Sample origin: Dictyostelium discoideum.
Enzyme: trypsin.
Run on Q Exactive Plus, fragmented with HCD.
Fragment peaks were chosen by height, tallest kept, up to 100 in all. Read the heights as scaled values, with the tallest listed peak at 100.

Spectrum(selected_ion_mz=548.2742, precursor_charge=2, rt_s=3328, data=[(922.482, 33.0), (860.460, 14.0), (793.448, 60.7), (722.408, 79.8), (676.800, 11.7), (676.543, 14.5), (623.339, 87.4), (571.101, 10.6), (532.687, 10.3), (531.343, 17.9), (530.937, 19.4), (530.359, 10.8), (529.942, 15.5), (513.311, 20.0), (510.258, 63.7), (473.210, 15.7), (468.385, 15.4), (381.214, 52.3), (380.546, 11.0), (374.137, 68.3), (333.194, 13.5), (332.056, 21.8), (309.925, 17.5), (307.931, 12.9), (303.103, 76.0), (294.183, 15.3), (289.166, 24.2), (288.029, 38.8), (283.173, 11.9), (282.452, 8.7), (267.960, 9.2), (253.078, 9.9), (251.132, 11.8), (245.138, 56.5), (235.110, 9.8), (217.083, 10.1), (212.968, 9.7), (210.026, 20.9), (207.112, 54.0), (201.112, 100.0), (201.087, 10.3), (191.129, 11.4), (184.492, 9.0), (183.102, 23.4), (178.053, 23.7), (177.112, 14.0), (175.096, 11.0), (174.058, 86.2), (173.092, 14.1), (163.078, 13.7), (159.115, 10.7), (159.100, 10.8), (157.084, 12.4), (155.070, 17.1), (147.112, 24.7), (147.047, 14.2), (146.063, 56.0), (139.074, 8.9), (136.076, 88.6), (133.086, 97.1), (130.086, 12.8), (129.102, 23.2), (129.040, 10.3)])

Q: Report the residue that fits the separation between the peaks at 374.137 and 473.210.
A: The separation is 99.073, consistent with valine (V) at residue mass 99.068.

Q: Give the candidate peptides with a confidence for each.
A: (ac)-MEAVIESFK (99%)

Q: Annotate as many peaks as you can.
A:
- y(1), 147.112
- y(2), 294.183
- y(3), 381.214
- y(4), 510.258
- y(5), 623.339
- y(6), 722.408
- y(7), 793.448
- y(8), 922.482
- b(1), 174.058
- b(2), 303.103
- b(3), 374.137
- b(4), 473.210
- y(1)-18, 129.102
- y(1)-17, 130.086
- a(1), 146.063
- internal EA-28, 173.092
- internal EA, 201.087
- internal SF-28, 207.112
- internal ES, 217.083
- internal SF, 235.110

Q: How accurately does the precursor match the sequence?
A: The calculated value is m/z 548.2732, and the resulting error is +1.9 ppm.

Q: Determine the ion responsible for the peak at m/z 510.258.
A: At m/z 510.258: y(4), corresponding to the last 4 residues (ESFK), charge 1+.